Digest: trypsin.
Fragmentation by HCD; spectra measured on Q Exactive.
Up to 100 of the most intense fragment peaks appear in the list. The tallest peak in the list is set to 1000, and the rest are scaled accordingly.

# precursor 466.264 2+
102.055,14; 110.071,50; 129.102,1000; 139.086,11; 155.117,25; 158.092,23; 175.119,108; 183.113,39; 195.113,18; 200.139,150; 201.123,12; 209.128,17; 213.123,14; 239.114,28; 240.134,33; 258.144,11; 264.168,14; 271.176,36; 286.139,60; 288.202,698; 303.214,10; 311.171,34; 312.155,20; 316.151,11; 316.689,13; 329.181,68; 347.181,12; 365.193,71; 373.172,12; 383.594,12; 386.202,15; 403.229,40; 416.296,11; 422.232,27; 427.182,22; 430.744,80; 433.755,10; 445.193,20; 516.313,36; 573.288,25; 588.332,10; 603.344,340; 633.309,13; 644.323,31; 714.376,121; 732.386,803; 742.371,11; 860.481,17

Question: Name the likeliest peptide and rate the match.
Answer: AKESLDLR
Confidence in the match: confident, 99%

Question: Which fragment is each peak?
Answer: imm(E) = 102.055; y1-17 = 158.092; y1 = 175.119; b2-17 = 183.113; b2 = 200.139; internal-SL = 201.123; internal-KE-18 = 240.134; internal-KE = 258.144; y2-17 = 271.176; y2 = 288.202; b3-18 = 311.171; b3-17 = 312.155; internal-SLD = 316.151; b3 = 329.181; y3-17 = 386.202; y3 = 403.229; y7-17^2 = 422.232; y7^2 = 430.744; internal-ESLD = 445.193; y4 = 516.313; y5 = 603.344; b6 = 644.323; y6-18 = 714.376; y6 = 732.386; y7 = 860.481

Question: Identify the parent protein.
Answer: Troponin I, cardiac muscle (TNNI3, P19429), residues 163 to 170.